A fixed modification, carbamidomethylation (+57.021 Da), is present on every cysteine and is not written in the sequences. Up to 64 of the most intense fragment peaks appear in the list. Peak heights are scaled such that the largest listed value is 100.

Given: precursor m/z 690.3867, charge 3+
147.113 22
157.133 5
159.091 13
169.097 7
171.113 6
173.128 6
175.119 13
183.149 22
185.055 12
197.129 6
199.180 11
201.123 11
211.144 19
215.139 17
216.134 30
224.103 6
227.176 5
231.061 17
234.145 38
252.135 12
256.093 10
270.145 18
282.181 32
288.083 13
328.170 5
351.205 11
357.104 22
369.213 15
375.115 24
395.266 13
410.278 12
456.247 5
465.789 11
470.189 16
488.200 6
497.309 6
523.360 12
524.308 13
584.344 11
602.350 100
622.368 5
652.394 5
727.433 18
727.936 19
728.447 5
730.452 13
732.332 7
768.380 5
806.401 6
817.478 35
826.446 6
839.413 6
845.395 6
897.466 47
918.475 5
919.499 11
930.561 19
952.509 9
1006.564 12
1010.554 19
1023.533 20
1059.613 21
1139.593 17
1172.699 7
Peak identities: {"147.113": "y1+ +K", "234.145": "y2+ +S", "602.350": "y6+", "730.452": "y7+ +K", "817.478": "y8+ +S", "930.561": "y9+ +L", "465.789": "y9++", "1059.613": "y10+ +E", "1172.699": "y11+ +I", "622.368": "y12++ +A", "727.433": "y14++ +PL", "231.061": "b2+ +DD", "288.083": "b3+ +G", "375.115": "b4+ +S", "488.200": "b5+ +L", "897.466": "b9+", "1010.554": "b10+ +I", "1139.593": "b11+ +E", "216.134": "y2-H2O+", "584.344": "y6-H2O+", "357.104": "b4-H2O+", "470.189": "b5-H2O+", "169.097": "internal PA", "173.128": "internal SL-CO", "183.149": "internal PL-CO", "201.123": "internal SL", "211.144": "internal PL", "252.135": "internal PAT-H2O", "270.145": "internal PAT", "282.181": "internal PLA", "369.213": "internal PATV", "395.266": "internal PLAI", "410.278": "internal KPLA", "456.247": "internal PATVS", "524.308": "internal PLAIE", "727.936": "y14++ isotope"}
Potential peptides:
1) DDGSLKPLAIELSKPATVSK (0.99)
Elemental formula: C91H157N23O31
Theoretical neutral mass: 2068.1416 Da
Bonds covered: 14 of 19
Source protein: Lipoxygenase (VLXC, A0A0R0IYE6)
Residues: 467-486

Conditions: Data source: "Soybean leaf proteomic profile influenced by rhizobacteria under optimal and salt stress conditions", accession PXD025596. This one is from Glycine max. Conditions of this sample: material: leaf; setting: growth chamber, vermiculite; time: 28 days after planting. Protein cleavage by trypsin. The instrument in this experiment was Q Exactive HF.